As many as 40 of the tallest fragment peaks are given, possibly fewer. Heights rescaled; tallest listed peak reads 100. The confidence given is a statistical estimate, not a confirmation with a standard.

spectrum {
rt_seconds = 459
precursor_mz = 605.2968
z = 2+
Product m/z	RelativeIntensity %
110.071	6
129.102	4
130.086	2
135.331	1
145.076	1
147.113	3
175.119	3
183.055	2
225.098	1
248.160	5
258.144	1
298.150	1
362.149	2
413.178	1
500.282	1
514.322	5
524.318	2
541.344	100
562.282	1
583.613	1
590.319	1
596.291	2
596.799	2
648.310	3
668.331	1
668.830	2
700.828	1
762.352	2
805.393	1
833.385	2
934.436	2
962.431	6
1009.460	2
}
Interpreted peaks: 147.11 = y1 | 248.16 = y2 | 562.28 = y5 | 648.31 = b6 | 762.35 = b7 | 833.39 = b8 | 962.43 = b9 | 129.10 = y1-H2O | 130.09 = y1-NH3 | 805.39 = a8 | 934.44 = a9 | 596.29 = parent-H2O²⁺
Ranking:
* ARGTFDNAETK	0.99
Mods: none | Precursor error: +0.4 ppm | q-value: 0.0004 | Protein: Cytoplasmic dynein 1 heavy chain 1 (DYNC1H1, Q14204) | Order taken from the database: A1-D6

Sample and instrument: Species of origin: Homo sapiens. Sample conditions: material: right atrium biopsy; clinical group: mitral valve regurgitation; fraction: 9. Cleaved with trypsin. Recorded with HCD fragmentation (instrument: Q Exactive).